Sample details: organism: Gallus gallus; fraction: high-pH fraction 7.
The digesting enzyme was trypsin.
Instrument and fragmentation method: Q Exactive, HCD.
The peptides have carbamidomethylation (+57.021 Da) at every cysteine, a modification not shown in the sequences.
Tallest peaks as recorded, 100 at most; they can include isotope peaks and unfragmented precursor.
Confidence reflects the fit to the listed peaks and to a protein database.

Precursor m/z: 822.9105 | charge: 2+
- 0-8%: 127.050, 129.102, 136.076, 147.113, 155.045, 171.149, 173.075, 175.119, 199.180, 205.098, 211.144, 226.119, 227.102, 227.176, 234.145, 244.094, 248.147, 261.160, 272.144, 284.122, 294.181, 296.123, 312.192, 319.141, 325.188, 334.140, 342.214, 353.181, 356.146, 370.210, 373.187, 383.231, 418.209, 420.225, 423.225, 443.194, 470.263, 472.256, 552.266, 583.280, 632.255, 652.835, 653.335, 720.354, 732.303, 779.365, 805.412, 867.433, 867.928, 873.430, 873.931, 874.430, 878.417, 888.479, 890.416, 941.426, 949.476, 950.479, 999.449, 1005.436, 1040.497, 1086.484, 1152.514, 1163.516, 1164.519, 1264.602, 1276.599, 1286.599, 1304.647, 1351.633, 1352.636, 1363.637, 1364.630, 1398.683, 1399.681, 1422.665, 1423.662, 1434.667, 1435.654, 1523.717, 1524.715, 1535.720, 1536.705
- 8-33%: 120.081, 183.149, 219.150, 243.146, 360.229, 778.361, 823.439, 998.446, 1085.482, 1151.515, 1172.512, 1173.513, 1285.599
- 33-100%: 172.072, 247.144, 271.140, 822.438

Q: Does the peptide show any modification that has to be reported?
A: No, there is none to report.

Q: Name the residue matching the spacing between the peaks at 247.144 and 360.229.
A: The spacing comes out at 113.085. That corresponds to leucine or isoleucine (L/I), residue mass 113.084.

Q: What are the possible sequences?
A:
#1 VFLLSSGYPEEFEK | 99%

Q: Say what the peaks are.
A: 120.081 -> F immonium, 129.102 -> y1-H2O, 136.076 -> Y immonium, 147.113 -> y1, 219.150 -> a2, 247.144 -> b2, 248.147 -> b2 iso1, 342.214 -> b3-H2O, 356.146 -> internal PEE, 360.229 -> b3, 423.225 -> y3, 552.266 -> y4, 632.255 -> internal PEEFE, 778.361 -> y6, 779.365 -> y6 iso1, 941.426 -> y7, 998.446 -> y8, 999.449 -> y8 iso1, 1085.482 -> y9, 1086.484 -> y9 iso1, 1172.512 -> y10, 1173.513 -> y10 iso1, 1285.599 -> y11, 1286.599 -> y11 iso1, 1398.683 -> y12, 1399.681 -> y12 iso1